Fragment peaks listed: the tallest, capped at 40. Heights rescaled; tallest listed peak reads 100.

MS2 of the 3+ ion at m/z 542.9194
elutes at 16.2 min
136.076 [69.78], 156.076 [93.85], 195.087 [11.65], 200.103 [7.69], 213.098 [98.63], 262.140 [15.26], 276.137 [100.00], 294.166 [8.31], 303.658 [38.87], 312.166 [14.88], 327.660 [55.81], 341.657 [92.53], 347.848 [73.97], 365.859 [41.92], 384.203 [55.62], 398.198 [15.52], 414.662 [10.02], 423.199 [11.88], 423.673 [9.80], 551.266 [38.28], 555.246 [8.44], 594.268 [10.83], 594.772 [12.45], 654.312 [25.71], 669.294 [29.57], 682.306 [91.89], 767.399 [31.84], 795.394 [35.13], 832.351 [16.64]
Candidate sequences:
* HREQMIYNDQVGH 99%
Elemental formula: C68H103N23O22S
Calculated mass: 1625.7369 Da
Mass error: -0.3 ppm
Matched intensity: 73%
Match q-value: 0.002
Taxon: Xenopus laevis
Precursor neutral mass: 1625.736 Da
Residues the ladder does not order: H1-R2, E3-Q4
Fragment assignments: 136.076 -> imm Y; 156.076 -> y1; 195.087 -> y2-H2O; 213.098 -> y2; 276.137 -> b4 2+; 294.166 -> b2; 312.166 -> y3; 341.657 -> b5 2+; 398.198 -> b6 2+; 423.199 -> y4-NH3; 551.266 -> b4; 555.246 -> y5; 594.268 -> b9 2+; 594.772 -> b9 2+ isotope; 654.312 -> a5; 669.294 -> y6; 682.306 -> b5; 767.399 -> a6; 795.394 -> b6; 832.351 -> y7

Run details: The sample was prepared from Xenopus laevis. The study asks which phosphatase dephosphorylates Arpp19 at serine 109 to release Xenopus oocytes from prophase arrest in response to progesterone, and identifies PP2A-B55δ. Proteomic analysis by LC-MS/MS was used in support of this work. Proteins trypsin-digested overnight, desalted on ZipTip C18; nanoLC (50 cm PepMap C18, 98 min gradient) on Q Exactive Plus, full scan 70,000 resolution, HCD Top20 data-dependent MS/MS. Proteins were digested with trypsin. Mass spectrometer used: Q Exactive Plus.